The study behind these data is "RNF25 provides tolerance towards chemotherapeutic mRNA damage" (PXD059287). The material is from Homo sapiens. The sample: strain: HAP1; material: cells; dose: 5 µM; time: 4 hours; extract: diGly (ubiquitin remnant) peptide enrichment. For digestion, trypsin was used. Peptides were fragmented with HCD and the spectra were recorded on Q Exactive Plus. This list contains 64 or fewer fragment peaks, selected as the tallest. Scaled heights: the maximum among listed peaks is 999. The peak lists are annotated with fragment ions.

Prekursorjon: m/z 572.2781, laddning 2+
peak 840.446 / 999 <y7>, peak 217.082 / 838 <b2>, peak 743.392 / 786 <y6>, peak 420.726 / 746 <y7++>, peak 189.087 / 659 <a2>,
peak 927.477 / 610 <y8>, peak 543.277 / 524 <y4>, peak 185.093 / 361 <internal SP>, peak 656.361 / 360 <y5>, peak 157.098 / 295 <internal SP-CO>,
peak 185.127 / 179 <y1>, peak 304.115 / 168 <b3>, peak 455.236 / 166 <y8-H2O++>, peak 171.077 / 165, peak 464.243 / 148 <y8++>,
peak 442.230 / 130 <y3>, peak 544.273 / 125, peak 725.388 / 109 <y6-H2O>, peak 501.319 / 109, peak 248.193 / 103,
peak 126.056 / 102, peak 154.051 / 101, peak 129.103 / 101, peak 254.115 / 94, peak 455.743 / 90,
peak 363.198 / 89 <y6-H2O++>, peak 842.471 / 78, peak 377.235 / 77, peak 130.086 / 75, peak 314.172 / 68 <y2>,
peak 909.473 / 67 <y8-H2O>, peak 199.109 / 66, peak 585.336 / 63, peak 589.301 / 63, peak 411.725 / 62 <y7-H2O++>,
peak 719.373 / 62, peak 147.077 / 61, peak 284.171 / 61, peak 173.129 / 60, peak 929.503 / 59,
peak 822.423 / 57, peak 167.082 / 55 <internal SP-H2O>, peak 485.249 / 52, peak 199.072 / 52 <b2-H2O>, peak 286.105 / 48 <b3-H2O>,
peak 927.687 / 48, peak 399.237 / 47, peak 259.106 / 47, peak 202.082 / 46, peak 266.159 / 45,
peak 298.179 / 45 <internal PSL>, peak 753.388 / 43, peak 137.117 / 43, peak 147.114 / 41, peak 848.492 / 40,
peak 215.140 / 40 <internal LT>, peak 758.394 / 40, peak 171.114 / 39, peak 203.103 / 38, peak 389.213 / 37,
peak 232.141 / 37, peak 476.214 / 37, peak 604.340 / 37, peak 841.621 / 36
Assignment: SESPSLTQER[Label:13C(6)15N(4)] (secure)
Modified residues: a heavy SILAC label on R10; Error: -2.3 ppm; Matched intensity: 75%; Bond coverage: 8 of 9; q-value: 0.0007; Protein match: Fanconi anemia group D2 protein (FANCD2, Q9BXW9); Species: Homo sapiens; Observed mass: 1142.542 Da